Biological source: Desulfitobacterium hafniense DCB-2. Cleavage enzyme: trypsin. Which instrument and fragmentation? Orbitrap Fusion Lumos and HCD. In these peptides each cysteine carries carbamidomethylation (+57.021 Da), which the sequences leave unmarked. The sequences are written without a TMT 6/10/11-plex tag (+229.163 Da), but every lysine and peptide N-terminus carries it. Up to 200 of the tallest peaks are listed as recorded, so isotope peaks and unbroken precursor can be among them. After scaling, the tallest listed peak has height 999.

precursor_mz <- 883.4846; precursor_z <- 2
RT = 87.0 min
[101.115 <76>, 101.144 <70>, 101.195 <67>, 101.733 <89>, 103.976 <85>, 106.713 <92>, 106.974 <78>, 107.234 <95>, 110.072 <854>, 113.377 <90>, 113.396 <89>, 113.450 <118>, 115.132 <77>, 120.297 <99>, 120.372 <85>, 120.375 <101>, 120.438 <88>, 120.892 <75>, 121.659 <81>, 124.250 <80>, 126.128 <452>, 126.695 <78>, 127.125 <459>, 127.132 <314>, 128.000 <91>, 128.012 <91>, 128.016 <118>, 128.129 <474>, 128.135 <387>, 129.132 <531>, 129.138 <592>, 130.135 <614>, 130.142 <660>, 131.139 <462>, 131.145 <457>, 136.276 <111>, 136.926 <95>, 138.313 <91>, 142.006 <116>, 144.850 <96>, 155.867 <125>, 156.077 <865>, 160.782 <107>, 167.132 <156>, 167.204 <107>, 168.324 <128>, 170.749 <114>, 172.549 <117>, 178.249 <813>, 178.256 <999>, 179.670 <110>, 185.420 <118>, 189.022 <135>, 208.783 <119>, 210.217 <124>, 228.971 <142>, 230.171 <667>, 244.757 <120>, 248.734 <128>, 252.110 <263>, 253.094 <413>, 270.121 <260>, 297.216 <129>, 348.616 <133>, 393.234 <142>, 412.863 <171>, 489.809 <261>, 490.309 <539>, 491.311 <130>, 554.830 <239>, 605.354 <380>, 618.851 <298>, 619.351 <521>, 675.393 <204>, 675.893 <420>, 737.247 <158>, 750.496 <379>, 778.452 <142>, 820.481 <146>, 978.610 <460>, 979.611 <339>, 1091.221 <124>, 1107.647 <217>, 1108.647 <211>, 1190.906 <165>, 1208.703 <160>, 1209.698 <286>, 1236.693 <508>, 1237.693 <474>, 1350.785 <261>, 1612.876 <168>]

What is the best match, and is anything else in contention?
YKIDEELFNH
Probability: 0.99

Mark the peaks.
imm(H) = 110.072 | reporter = 126.128 | reporter = 127.125 | reporter = 127.132 | reporter = 128.129 | reporter = 128.135 | reporter = 129.132 | reporter = 129.138 | reporter = 130.135 | reporter = 130.142 | reporter = 131.139 | reporter = 131.145 | y1 = 156.077 | tag ion = 230.171 | y2-H2O = 252.110 | y2-NH3 = 253.094 | y2 = 270.121 | b1 = 393.234 | b6^2 = 618.851 | b7^2 = 675.393 | b2 = 750.496 | b4 = 978.610 | b4 isotope = 979.611 | b5 = 1107.647 | b5 isotope = 1108.647 | a6 = 1208.703 | b6 = 1236.693 | b6 isotope = 1237.693

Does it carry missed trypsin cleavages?
1: after K2.

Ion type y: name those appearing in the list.
y1 and y2.

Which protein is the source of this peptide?
Transcriptional regulator, TetR family (Dhaf_2656, B8FW70), residues 203 to 212.

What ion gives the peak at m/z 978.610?
At m/z 978.610: b4, corresponding to the first 4 residues (YKID), charge 1+.